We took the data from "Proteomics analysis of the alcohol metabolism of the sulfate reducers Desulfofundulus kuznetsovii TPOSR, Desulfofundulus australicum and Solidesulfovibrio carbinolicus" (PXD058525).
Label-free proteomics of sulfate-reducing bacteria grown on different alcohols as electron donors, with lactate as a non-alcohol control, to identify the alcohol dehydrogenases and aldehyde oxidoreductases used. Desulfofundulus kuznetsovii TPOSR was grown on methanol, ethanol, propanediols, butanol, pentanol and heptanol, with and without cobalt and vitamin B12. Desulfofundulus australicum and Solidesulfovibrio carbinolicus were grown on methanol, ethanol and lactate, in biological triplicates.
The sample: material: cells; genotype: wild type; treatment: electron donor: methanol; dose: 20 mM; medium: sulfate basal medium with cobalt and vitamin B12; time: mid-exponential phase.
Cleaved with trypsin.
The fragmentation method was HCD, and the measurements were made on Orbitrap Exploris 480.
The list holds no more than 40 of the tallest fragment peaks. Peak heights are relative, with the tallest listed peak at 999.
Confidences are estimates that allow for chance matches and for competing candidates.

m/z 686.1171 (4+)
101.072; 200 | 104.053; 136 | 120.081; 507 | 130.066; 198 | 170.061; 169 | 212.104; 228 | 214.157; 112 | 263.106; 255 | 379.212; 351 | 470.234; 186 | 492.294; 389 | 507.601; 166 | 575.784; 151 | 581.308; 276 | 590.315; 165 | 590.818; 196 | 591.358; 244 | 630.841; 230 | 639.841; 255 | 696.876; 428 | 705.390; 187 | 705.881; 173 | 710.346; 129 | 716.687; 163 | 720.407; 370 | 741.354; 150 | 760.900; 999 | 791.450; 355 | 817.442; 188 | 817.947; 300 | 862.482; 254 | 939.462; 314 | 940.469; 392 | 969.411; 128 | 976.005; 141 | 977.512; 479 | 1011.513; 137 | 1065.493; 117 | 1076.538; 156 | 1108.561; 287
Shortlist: {"RLLDLDHQSTVNQLMDAAEVLGFR": "90%"}
PTMs: none | Calculated monoisotopic mass: 2740.3966 Da | Precursor mass error: +15.5 ppm | Intensity explained: 73% | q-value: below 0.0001 | Precursor neutral mass: 2740.439 Da
Peak identities: 101.072 (immonium Q), 104.053 (immonium M), 120.081 (immonium F), 379.212 (y3), 492.294 (y4), 507.601 (b13^3), 581.308 (b10-18^2), 590.315 (b10^2), 590.818 (b10^2 iso1), 591.358 (y5), 630.841 (b11-18^2), 639.841 (b11^2), 696.876 (b12^2), 720.407 (y6), 760.900 (b13^2), 791.450 (y7), 817.442 (b14^2), 817.947 (b14^2 iso1), 862.482 (y8), 940.469 (b16^2), 976.005 (b17^2), 977.512 (y9), 1011.513 (b18^2), 1108.561 (y10)